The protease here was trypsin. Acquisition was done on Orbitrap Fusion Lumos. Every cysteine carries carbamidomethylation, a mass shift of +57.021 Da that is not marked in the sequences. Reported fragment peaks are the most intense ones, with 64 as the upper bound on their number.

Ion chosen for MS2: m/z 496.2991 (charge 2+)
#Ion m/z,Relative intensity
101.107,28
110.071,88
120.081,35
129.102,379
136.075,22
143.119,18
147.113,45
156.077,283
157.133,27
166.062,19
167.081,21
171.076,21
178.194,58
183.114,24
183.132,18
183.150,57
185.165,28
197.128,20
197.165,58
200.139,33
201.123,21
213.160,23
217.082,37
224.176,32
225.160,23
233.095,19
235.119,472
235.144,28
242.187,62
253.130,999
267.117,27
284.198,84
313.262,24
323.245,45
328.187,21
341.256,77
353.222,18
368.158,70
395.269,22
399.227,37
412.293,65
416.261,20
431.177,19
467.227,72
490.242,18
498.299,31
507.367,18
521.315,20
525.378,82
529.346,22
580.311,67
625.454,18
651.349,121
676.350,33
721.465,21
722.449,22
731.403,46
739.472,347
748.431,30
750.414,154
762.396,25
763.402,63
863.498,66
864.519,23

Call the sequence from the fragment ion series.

With a charge of 2+, the precursor at m/z 496.2991 amounts to 990.584 Da as a neutral molecule.

y series, C-terminal end first, starting from the mass of water plus a proton (19.018):
y1 156.077: +137.059 = H
y2 253.130: +97.053 = P
y3 368.158: +115.028 = D
y4 467.227: +99.069 = V
y5 580.311: +113.084 = L/I
y6 651.349: +71.038 = A
y7 750.414: +99.065 = V
y8 863.498: +113.084 = L/I
The gap from the last y ion to the whole peptide (MH+) is 128.09, which corresponds to K

From a start of one proton (1.007), the b ions read from the N-terminal end:
b2 242.187: +241.180 = a gap (could be K + L/I, in either order)
b3 341.256: +99.069 = V
b4 412.293: +71.037 = A
b5 525.378: +113.085 = L/I
b7 739.472: +214.094 = a gap (could be D + V, in either order)
End of the b ladder to MH+ - H2O: 234.11 = a gap (could be A + Y, or F + S, or H + P, in either order)

The spectrum matches KLVAIVDPH, whose calculated mass is 990.586 Da. The masses do not tell L from I, so that choice is not read from the ladders.

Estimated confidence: 99%
Labelled peaks:
  156.077 y1
  253.130 y2
  368.158 y3
  467.227 y4
  580.311 y5
  651.349 y6
  750.414 y7
  863.498 y8
  242.187 b2
  341.256 b3
  412.293 b4
  525.378 b5
  739.472 b7
  235.119 y2-H2O
  224.176 b2-H2O
  225.160 b2-NH3
  323.245 b3-H2O
  395.269 b4-NH3
  507.367 b5-H2O
  721.465 b7-H2O
  722.449 b7-NH3
  101.107 a1
  313.262 a3
  185.165 LV-CO internal
  213.160 LV internal
  284.198 LVA internal
  328.187 IVD internal
  399.227 AIVD internal
  110.071 immonium H